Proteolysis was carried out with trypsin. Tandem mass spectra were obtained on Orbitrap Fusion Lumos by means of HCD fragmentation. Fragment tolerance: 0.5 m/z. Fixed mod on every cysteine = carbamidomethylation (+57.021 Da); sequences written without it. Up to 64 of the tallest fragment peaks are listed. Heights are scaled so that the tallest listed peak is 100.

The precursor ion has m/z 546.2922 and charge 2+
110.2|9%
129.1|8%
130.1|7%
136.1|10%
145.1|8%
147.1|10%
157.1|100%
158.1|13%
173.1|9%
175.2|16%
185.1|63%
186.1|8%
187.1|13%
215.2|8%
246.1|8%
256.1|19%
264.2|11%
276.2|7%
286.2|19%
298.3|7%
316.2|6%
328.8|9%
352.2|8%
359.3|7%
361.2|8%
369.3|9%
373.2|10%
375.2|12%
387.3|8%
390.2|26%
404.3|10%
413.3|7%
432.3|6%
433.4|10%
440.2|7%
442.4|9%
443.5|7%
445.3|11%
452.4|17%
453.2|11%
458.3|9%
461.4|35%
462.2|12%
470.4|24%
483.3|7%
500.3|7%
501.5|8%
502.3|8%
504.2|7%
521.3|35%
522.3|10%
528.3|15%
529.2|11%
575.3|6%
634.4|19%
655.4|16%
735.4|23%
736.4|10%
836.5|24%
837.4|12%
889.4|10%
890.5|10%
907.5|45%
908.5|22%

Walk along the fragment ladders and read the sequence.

A neutral mass of 1090.570 Da follows from the precursor at m/z 546.2922 with charge 2+.

y series from the C-terminal end, starting value H2O + H+ (19.018):
y1 147.1: +128.1 = K/Q
y2 276.2: +129.1 = E
y3 390.2: +114.0 = N
y4 521.3: +131.1 = M
y5 634.4: +113.1 = L/I
y6 735.4: +101.0 = T
y7 836.5: +101.1 = T
y8 907.5: +71.0 = A
Final y -> MH+: 184.1 = a gap, perhaps A + L/I, or P + S

b series, read from the N-terminus, beginning at a proton (1.007):
b2 185.1: +184.1 = a gap, perhaps A + L/I, or P + S
b3 256.1: +71.0 = A
b5 458.3: +202.2 = a gap, perhaps A + M, or D + S, or T + T

From these steps alone: (184.1 Da)ATTLMNE(K/Q). Leu and Ile weigh the same, so both are written L.

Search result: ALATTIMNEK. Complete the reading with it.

AL weighs 184.121, for the gap of 184.1.
Its calculated mass is 1090.569 Da, and the precursor gives 1090.570.

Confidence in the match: very strong, 99%
Fragment matches:
* 129.1 = y1-H2O
* 147.1 = y1
* 157.1 = a2
* 185.1 = b2
* 256.1 = b3
* 276.2 = y2
* 359.3 = y6-H2O²⁺
* 373.2 = y3-NH3
* 390.2 = y3
* 440.2 = b5-H2O
* 458.3 = b5
* 504.2 = y4-NH3
* 521.3 = y4
* 522.3 = y4 iso1
* 634.4 = y5
* 735.4 = y6
* 736.4 = y6 iso1
* 836.5 = y7
* 837.4 = y7 iso1
* 907.5 = y8
* 908.5 = y8 iso1